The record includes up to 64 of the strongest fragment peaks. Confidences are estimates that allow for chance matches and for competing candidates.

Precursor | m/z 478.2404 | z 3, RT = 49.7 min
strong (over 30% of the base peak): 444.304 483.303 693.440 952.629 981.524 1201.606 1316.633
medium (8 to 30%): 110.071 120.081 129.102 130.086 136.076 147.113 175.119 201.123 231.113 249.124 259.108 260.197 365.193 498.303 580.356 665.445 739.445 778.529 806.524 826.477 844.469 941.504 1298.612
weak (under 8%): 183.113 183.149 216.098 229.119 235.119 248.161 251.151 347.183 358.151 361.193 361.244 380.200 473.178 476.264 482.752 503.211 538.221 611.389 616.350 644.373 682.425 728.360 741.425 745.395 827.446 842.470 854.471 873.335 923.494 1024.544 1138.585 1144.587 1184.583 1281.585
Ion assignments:
mz,ion
147.113,y1
248.161,y2
361.244,y3
498.303,y4
611.389,y5
682.425,y6
739.445,y7
826.477,y8
941.504,y9
129.102,y1-H2O
130.086,y1-NH3
923.494,y9-H2O
1024.544,y10-H2O
1138.585,y12-H2O
259.108,b2-H2O
249.124,a2
216.098,internal GGT
110.071,Imm-H
120.081,Imm-F
Candidate: EFGGTDSGAIHLTK
Conf.: high, 99%
PTMs: none
Elemental formula: C62H97N17O22
Intensity explained: 23%
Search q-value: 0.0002
Cleavage: one end was not made by the enzyme

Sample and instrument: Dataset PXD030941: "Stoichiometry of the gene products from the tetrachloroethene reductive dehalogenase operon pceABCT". Cell-free extracts and soluble and membrane fractions from cultures grown on H2 with tetrachloroethene were analysed by discovery shotgun proteomics. These runs guided peptide selection for a targeted, heavy-peptide quantification. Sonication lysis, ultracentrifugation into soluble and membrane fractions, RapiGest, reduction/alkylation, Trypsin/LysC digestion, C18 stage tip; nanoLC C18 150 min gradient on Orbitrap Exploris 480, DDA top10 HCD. Proteolysis: trypsin. The measurements were made on Orbitrap Exploris 480.